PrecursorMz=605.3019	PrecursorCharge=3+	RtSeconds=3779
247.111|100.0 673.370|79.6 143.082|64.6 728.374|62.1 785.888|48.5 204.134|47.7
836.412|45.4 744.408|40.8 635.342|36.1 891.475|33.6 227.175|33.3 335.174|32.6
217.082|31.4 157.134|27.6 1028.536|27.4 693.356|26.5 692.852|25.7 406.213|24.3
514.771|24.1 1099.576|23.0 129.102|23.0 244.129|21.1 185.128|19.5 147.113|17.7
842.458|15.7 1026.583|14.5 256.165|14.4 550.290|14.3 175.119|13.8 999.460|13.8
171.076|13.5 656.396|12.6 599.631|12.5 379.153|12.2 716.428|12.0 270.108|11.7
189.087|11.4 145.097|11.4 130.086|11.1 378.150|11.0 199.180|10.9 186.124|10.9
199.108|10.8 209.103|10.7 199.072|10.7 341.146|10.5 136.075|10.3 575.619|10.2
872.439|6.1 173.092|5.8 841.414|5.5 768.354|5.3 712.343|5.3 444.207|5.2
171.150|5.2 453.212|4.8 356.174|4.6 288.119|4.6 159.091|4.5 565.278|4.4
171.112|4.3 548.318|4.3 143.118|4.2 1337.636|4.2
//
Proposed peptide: AATDADGIAHFAPGLAMGK (confidence 0.99)
Calculated mass: 1812.8829 Da
Precursor error: +0.6 ppm
Backbone bonds with an ion: 14 of 18
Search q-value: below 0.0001
Source protein: Alpha-2-macroglobulin domain protein (Pden_2364, A1B4L0)
Position in protein: 540-558
Species: Paracoccus denitrificans
Measured neutral mass: 1812.884 Da
Order not fixed by the main ion series: G7-I8, P13-L15
Marked peaks:
129.102 → y1-H2O
130.086 → y1-NH3
143.082 → b2
143.118 → int GI-CO
145.097 → int AT-CO
147.113 → y1
171.112 → int GI
173.092 → int AT
186.124 → y2-H2O
189.087 → int TD-CO
199.072 → int TD-H2O
204.134 → y2
209.103 → int AH
217.082 → int TD
244.129 → b3
270.108 → int ATD-H2O
288.119 → int ATD
335.174 → y3
341.146 → b4-H2O
356.174 → int AHF
406.213 → y4
453.212 → b10-H2O(2+)
514.771 → y10(2+)
550.290 → y11(2+)
599.631 → precursor-NH3(3+)
635.342 → y13(2+)
673.370 → y7
692.852 → y14(2+)
693.356 → y14(2+) M+1
728.374 → y15(2+)
744.408 → y8
768.354 → b9-H2O
785.888 → y16(2+)
836.412 → y17(2+)
891.475 → y9
1028.536 → y10
1099.576 → y11
Apparently also in the isolation window: AIALGEPEGLIK/2 at m/z 605.86, with b2 185.128, b3 256.165, y6 656.396, y8 842.458, y10 1026.583

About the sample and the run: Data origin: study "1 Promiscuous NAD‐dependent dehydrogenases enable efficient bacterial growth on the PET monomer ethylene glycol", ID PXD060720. The origin of the sample is Paracoccus denitrificans SD1. Sample details: material: cells. Proteolysis: trypsin. Instrument: Orbitrap Exploris 480 (fragmentation by HCD).